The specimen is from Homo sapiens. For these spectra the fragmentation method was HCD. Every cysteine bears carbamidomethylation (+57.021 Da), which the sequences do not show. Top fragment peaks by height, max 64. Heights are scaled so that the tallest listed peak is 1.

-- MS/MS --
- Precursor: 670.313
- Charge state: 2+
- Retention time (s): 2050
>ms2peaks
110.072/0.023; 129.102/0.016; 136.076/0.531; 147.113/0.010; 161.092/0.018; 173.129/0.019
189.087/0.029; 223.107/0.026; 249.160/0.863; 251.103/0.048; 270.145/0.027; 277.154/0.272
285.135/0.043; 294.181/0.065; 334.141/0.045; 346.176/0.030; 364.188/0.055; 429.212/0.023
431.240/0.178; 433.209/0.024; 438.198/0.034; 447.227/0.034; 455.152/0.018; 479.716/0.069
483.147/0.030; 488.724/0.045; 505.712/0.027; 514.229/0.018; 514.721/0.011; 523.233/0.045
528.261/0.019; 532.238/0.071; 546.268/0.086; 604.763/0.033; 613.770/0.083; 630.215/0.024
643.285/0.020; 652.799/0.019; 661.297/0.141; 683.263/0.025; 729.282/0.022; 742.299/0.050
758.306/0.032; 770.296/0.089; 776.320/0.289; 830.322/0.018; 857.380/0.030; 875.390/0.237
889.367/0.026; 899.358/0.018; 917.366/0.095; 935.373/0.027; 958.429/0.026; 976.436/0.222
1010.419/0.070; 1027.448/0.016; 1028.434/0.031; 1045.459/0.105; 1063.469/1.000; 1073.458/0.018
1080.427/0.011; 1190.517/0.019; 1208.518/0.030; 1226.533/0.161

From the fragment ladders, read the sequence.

With m/z 670.313 and charge 2+, the precursor has a neutral mass of 1338.611 Da.

y-ion ladder, read starting at the C-terminus, from H2O plus a proton (19.018):
y1 147.113: +128.095 = K
y2 294.181: +147.068 = F
y3 431.240: +137.059 = H
y4 546.268: +115.028 = D
y5 661.297: +115.029 = D
y6 776.320: +115.023 = D
y7 875.390: +99.070 = V
y8 976.436: +101.046 = T
y9 1063.469: +87.033 = S
y10 1226.533: +163.064 = Y
Final y -> MH+: 113.09 = L/I

Beginning at a proton (1.007), read the b ions from the N-terminus:
b2 277.154: +276.147 = possibly L/I + Y
b3 364.188: +87.034 = S

The match is IYSTVDDDHFK (calculated mass 1338.609 Da). The masses do not tell L from I, so that choice is not read from the ladders.

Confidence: firm
Matched peaks: 110.072: imm H, 129.102: y1-H2O, 136.076: imm Y, 147.113: y1, 161.092: internal ST-CO, 189.087: internal ST, 223.107: internal YS-CO, 249.160: a2, 251.103: internal YS, 277.154: b2, 285.135: internal HF, 294.181: y2, 346.176: b3-H2O, 364.188: b3, 431.240: y3, 438.198: y7++, 447.227: b4-H2O, 479.716: y8-H2O++, 483.147: internal DDDH, 488.724: y8++, 514.721: b9-H2O++, 523.233: y9-H2O++, 528.261: y4-H2O, 532.238: y9++, 546.268: y4, 604.763: y10-H2O++, 613.770: y10++, 643.285: y5-H2O, 661.297: y5, 758.306: y6-H2O, 776.320: y6, 857.380: y7-H2O, 875.390: y7, 958.429: y8-H2O, 976.436: y8, 1028.434: b9-H2O, 1045.459: y9-H2O, 1063.469: y9, 1208.518: y10-H2O, 1226.533: y10